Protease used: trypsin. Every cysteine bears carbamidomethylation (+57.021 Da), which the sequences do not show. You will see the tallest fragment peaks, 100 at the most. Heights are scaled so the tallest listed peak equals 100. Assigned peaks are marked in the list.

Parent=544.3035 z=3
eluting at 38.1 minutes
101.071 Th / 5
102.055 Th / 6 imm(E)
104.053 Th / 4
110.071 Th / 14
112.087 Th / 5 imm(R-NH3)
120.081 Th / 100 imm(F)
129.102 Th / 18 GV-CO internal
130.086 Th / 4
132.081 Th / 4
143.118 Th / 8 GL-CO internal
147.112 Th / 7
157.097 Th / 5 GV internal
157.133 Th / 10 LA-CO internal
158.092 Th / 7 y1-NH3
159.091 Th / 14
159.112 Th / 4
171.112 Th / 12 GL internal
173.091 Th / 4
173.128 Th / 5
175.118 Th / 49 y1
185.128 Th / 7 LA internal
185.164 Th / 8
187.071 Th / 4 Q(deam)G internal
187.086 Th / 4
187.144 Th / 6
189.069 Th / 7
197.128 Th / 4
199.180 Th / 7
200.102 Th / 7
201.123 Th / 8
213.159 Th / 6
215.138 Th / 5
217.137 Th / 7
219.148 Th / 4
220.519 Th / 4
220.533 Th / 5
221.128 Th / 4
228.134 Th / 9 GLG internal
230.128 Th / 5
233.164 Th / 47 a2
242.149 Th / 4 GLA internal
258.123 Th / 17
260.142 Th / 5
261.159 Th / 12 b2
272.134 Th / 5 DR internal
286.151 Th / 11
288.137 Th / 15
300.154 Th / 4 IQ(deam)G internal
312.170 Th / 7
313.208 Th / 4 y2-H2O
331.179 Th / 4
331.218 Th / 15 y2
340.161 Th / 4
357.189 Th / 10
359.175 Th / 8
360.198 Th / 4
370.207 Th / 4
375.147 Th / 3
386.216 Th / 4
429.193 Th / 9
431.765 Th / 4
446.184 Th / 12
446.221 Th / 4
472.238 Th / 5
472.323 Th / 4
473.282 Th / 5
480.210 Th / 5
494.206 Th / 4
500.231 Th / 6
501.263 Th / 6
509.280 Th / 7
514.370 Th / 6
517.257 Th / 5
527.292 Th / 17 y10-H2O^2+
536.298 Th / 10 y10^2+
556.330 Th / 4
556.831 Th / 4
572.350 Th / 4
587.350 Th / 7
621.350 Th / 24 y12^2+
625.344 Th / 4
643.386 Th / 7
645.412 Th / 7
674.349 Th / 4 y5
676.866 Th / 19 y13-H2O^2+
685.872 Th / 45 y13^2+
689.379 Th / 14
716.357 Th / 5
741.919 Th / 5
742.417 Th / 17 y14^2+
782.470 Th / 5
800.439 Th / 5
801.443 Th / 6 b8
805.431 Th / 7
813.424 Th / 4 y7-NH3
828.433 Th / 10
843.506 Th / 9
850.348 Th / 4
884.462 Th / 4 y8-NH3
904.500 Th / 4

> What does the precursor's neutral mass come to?
In daltons, 1629.889, from (m/z − 1.00728) × 3.

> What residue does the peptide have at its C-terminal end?
Arginine, written R.

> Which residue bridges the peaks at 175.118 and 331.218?
Gap: 156.100 | Match: arginine (R) | Residue mass: 156.101

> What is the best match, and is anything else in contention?
FIQ(deam)GLGLAGVEVDRR
Confidence: 0.99

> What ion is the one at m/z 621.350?
m/z 621.350 is y12^2+: the last 12 residues (GLGLAGVEVDRR), charge 2+.

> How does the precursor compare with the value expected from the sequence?
Expected m/z 544.3019; deviation +2.9 ppm.

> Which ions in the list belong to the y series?
y1, y2, y5, y10, y12, y13 and y14.